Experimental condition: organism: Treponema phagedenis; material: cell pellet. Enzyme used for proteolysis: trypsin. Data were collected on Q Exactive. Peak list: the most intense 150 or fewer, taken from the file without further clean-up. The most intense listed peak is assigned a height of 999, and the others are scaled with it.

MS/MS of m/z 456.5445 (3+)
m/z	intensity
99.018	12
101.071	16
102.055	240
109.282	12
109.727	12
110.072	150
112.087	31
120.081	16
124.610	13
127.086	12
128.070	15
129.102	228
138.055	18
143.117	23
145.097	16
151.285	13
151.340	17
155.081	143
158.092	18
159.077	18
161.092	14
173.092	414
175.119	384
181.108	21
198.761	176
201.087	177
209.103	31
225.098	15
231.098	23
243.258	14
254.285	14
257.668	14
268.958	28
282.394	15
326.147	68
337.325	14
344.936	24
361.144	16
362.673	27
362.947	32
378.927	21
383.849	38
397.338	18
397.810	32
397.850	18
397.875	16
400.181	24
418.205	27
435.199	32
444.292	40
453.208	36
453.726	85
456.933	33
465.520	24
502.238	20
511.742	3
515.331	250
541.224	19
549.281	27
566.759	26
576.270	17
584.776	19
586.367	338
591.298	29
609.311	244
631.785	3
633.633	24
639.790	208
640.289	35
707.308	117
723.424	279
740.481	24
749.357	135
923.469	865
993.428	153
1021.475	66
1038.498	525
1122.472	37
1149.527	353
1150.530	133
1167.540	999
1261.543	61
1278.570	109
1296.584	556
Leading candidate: AEEDAKDRYDR
Confidence: firm
Competing matches: nothing close
Modifications: none
Elemental formula: C55H86N18O23
Precursor error: +0.3 ppm
Explained intensity: 66%
Bond coverage: 8 of 10
From protein: Pyruvate:ferredoxin (Flavodoxin) oxidoreductase (nifJ, A0AAE6IUL6)
Residues: 1185-1195
Precursor neutral mass: 1366.612 Da
Stretches of unproven order: A5-K6, Y9-D10
Peak labels: 175.119 = y1 | 453.208 = y3 | 609.311 = y4 | 362.673 = y5 2+ | 923.469 = y7 | 1038.498 = y8 | 1167.540 = y9 | 1296.584 = y10 | 201.087 = b2 | 158.092 = y1-NH3 | 435.199 = y3-H2O | 591.298 = y4-H2O | 707.308 = y5-NH3 | 418.205 = y6-NH3 2+ | 453.726 = y7-NH3 2+ | 1021.475 = y8-NH3 | 1149.527 = y9-H2O | 1278.570 = y10-H2O | 639.790 = y10-H2O 2+ | 173.092 = a2 | 102.055 = imm. E | 112.087 = imm. R-NH3 | 640.289 = y10-H2O 2+ 13C | 1150.530 = y9-H2O 13C
Another precursor seems to contribute: TSHAAVVAR (2+), giving 326.147 = b3 | 444.292 = y4 | 515.331 = y5 | 586.367 = y6 | 723.424 = y7